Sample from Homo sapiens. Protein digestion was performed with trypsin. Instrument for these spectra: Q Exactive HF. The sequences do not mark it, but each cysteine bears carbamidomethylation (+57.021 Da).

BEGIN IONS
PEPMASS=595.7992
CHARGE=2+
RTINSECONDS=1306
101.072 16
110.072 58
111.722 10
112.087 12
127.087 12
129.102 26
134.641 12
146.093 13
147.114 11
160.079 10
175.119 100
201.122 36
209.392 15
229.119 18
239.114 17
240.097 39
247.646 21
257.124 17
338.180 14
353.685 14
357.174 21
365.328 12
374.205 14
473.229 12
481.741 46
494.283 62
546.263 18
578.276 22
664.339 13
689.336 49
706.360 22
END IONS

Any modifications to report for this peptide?
Negative.

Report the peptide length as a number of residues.
Length: 9 residues.

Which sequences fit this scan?
VEQQPDYRR - 99%

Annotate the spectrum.
175.119: y1; 494.283: y3; 706.360: y5; 353.685: y5^2; 481.741: y7^2; 546.263: y8^2; 229.119: b2; 357.174: b3; 689.336: y5-17; 473.229: y7-17^2; 201.122: a2; 257.124: int QQ; 101.072: Q immonium; 112.087: R-17 immonium

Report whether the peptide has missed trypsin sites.
Yes, 1: after R8.

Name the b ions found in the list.
b2 and b3.

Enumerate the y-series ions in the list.
y1, y3, y5, y7 and y8.

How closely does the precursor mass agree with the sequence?
Theoretical m/z 595.7993; mass error -0.1 ppm.